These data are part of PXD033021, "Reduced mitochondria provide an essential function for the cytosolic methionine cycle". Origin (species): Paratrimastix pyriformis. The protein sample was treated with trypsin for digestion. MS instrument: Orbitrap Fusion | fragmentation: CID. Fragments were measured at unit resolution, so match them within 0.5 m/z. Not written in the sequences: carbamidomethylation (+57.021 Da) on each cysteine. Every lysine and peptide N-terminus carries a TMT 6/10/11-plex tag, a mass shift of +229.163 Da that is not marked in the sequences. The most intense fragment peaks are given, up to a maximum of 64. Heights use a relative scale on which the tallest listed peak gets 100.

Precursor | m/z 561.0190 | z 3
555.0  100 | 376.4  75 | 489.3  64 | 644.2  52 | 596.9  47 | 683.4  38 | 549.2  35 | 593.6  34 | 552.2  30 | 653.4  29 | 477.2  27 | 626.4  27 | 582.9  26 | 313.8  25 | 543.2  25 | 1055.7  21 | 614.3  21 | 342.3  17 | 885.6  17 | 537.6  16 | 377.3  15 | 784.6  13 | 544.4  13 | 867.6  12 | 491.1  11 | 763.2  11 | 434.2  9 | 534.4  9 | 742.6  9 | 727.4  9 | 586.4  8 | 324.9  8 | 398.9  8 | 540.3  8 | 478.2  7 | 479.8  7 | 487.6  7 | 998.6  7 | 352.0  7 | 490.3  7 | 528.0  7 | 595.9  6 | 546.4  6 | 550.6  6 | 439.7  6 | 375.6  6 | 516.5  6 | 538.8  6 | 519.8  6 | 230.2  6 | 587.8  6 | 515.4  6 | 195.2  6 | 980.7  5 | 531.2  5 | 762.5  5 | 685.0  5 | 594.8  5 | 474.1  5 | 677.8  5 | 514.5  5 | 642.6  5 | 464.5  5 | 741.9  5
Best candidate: ALEALGTLGHLK
Confidence in the match: 99%
Mods: only the fixed ones
Elemental formula: C71[13C]8H135N17[15N]2O20
Calculated monoisotopic mass: 1680.0340 Da
Explained intensity: 59%
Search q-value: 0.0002
Species: Paratrimastix pyriformis
Order not fixed by the main ion series: A1-E3
Fragment annotation:
m/z 376.4: y1
m/z 489.3: y2
m/z 626.4: y3
m/z 313.8: y3++
m/z 683.4: y4
m/z 342.3: y4++
m/z 398.9: y5++
m/z 534.4: y8++
m/z 543.2: b3
m/z 614.3: b4
m/z 727.4: b5
m/z 784.6: b6
m/z 885.6: b7
m/z 998.6: b8
m/z 1055.7: b9
m/z 596.9: b10++
m/z 653.4: b11++
m/z 867.6: b7-H2O
m/z 434.2: b7-H2O++
m/z 491.1: b8-H2O++
m/z 515.4: a3
m/z 586.4: a4
m/z 555.0: precursor-H2O+++
m/z 377.3: y1 isotope
m/z 490.3: y2 isotope